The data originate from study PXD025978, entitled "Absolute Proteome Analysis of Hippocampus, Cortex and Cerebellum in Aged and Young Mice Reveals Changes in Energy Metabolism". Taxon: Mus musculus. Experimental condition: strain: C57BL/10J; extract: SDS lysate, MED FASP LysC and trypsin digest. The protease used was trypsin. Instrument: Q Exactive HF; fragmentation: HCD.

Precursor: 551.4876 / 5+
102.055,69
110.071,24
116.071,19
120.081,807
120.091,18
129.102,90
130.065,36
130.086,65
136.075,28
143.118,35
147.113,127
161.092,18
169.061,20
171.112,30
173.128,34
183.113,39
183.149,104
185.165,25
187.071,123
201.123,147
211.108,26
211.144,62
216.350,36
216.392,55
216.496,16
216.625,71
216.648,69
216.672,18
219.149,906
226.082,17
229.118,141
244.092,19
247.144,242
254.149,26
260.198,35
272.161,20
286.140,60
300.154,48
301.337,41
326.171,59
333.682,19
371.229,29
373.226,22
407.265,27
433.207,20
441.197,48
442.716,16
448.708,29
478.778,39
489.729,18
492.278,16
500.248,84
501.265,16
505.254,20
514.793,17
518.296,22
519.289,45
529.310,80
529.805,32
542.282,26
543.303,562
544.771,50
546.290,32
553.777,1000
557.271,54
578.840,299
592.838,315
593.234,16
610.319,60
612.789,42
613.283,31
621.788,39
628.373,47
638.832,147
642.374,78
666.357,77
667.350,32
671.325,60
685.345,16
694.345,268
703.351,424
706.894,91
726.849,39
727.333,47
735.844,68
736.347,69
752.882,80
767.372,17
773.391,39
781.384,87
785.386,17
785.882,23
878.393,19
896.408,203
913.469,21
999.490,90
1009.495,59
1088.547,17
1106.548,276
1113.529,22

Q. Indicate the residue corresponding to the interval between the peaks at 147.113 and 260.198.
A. The separation is 113.085, consistent with leucine or isoleucine (L/I) at residue mass 113.084.

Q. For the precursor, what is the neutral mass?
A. It comes to 2752.402 Da, via (m/z − 1.00728) × 5.

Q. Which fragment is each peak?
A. imm(E) 102.055; imm(H) 110.071; b_2-NH3++ 120.081; y_1-H2O 129.102; y_1-NH3 130.086; imm(Y) 136.075; y_1 147.113; y_2 260.198; b_6++ 373.226; y_3 407.265; y_7-H2O++ 442.716; y_8++ 500.248; b_8++ 514.793; b_9++ 543.303; y_9++ 557.271; b_10++ 592.838; int(PEHND) 593.234; y_10-H2O++ 612.789; y_10-NH3++ 613.283; y_10++ 621.788; b_11++ 642.374; y_11++ 671.325; b_12++ 706.894; y_12-H2O++ 726.849; y_12-NH3++ 727.333; y_12++ 735.844; y_12++ isotope 736.347; y_6 773.391; y_13++ 785.386; y_13++ isotope 785.882; y_8 999.490; y_9 1113.529

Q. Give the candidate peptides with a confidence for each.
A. VRGRLYPWGVVEVENPEHNDFLK 99%

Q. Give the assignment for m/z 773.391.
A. At m/z 773.391 the ion is y_6, which denotes the last 6 residues (HNDFLK), charge 1+.

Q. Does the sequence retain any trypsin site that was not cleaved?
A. 2 missed: after R2 and R4.

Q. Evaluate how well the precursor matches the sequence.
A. Referenced to the computed m/z of 551.4890, the error is -2.5 ppm.

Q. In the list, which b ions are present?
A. b6, b8, b9, b10, b11 and b12.